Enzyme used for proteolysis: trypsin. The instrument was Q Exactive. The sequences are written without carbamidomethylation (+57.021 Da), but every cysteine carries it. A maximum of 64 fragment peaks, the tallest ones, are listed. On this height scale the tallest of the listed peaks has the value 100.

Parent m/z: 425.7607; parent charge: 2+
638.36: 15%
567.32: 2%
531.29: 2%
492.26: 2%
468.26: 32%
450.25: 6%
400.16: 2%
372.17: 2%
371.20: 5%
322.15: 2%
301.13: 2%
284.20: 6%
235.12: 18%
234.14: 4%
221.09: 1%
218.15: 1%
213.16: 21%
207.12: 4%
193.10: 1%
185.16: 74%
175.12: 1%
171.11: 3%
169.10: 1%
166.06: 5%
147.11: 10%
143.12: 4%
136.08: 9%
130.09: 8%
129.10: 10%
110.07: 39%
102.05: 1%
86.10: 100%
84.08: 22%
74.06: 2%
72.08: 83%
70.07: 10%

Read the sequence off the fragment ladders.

The precursor ion (m/z 425.7607, charge 2+) has a neutral mass of 849.507 Da.

With water plus a proton (19.018) as the starting point, the y ladder from the C-terminus reads:
y1 147.11: +128.09 = K
y2 234.14: +87.03 = S
y3 371.20: +137.06 = H
y4 468.26: +97.06 = P
y5 567.32: +99.06 = V
y6 638.36: +71.04 = A
Delta (MH+ - last y): 212.15 = a gap consistent with L/I + V

b series, N-terminal end first, starting from the mass of a proton (1.007):
b2 213.16: +212.15 = a gap consistent with L/I + V
b3 284.20: +71.04 = A

Reading, N- to C-terminus: <212.15>AVPHSK (unresolved stretches are given as masses).

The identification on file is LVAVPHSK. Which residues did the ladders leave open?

212.15 Da is LV, whose residues add up to 212.152.
Its calculated mass is 849.507 Da, and the precursor gives 849.507.

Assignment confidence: very strong
Marked peaks:
| m/z | ion |
|---|---|
| 147.11 | y1 |
| 234.14 | y2 |
| 371.20 | y3 |
| 468.26 | y4 |
| 567.32 | y5 |
| 638.36 | y6 |
| 213.16 | b2 |
| 284.20 | b3 |
| 129.10 | y1-H2O |
| 130.09 | y1-NH3 |
| 450.25 | y4-H2O |
| 185.16 | a2 |
| 143.12 | internal VA-CO |
| 171.11 | internal VA |
| 207.12 | internal PH-CO |
| 235.12 | internal PH |
| 322.15 | internal PHS |
| 70.07 | immonium P |
| 72.08 | immonium V |
| 84.08 | immonium K-NH3 |
| 86.10 | immonium L/I |
| 110.07 | immonium H |